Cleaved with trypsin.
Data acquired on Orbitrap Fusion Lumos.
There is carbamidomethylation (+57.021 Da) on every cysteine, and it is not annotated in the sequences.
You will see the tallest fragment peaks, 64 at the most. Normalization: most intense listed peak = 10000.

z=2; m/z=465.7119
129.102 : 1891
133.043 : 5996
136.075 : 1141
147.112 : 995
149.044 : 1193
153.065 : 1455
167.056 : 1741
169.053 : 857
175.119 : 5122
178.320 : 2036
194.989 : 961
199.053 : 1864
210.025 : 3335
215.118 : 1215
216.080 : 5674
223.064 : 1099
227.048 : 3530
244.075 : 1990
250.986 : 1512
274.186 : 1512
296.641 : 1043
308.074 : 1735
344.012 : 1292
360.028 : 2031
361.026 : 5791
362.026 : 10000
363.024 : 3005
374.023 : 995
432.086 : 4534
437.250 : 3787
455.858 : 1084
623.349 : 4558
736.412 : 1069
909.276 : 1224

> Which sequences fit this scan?
CM(+15.99)SVYVR (0.98)

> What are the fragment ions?
175.119 = y1 | 274.186 = y2 | 437.250 = y3 | 623.349 = y5 | 308.074 = b2 | 244.075 = b2-CH4SO | 133.043 = a1 | 136.075 = imm Y

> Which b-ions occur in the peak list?
b2.